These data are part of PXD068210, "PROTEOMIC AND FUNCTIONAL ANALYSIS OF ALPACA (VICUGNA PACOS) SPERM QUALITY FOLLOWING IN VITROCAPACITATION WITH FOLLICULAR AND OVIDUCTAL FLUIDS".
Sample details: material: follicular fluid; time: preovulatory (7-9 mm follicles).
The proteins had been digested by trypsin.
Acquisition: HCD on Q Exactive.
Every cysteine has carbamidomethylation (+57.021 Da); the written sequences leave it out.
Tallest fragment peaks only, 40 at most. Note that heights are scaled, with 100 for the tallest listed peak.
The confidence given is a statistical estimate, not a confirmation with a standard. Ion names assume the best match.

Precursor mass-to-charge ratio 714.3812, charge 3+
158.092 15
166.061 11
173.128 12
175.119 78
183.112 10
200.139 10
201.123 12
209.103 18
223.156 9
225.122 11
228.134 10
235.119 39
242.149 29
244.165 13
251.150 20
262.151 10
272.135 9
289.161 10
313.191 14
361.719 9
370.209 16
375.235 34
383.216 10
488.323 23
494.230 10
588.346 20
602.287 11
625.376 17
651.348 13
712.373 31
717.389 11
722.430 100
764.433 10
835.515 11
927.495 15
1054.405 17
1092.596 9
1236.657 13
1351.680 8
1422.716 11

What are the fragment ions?
m/z 722.43: y6
m/z 175.12: y1
m/z 235.12: internal PH
m/z 375.24: y3
m/z 242.15: b2
m/z 488.32: y4
m/z 251.15: internal LH
m/z 209.10: internal HA
m/z 625.38: y5
m/z 370.21: b3
m/z 158.09: y1-17
m/z 313.19: y5(2+)
m/z 1236.66: y11
m/z 173.13: internal LS-28
m/z 201.12: internal LS
m/z 1422.72: y13
m/z 225.12: b2-17
m/z 835.52: y7
m/z 262.15: y2
m/z 183.11: internal LS-18
m/z 200.14: internal QV-28
m/z 228.13: internal QV
m/z 223.16: internal LH-28
m/z 361.72: y6(2+)
m/z 1092.60: y9
m/z 1351.68: y12

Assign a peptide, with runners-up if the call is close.
1. LQQVLHADSGPCLPHLLSR (99%)

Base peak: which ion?
m/z 722.430 is identified as y6, representing the last 6 residues (PHLLSR), charge 1+.

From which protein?
Alpha-2-antiplasmin isoform X1 (SERPINF2, A0A6J0AV35), residues 132 to 150.